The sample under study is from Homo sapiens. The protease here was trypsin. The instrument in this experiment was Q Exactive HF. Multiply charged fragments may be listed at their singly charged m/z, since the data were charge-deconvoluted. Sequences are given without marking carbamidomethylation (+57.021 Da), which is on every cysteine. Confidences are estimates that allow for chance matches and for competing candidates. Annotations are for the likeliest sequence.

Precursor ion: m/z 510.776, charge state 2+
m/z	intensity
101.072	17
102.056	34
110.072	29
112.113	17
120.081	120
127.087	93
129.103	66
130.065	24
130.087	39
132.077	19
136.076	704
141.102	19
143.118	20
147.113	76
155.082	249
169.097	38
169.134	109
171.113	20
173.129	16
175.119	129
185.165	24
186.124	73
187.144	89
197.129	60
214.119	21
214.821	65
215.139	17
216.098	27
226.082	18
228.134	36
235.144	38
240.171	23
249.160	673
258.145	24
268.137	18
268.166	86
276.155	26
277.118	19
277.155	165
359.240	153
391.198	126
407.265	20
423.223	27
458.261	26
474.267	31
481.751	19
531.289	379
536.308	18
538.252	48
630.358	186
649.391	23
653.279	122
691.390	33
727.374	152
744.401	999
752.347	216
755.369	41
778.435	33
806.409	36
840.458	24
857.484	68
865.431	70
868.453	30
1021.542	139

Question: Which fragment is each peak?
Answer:
ion	m/z
y1	175.119
y3	359.240
y4	474.267
y5	531.289
y6	630.358
y7	744.401
y8	857.484
b2	277.155
b3	391.198
y7-NH3	727.374
y8-NH3	840.458
a2	249.160
NV-CO internal	186.124
NV internal	214.119
IN internal	228.134
immonium Y	136.076

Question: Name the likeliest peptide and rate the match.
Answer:
* YINVGDLAR - very strong, 99%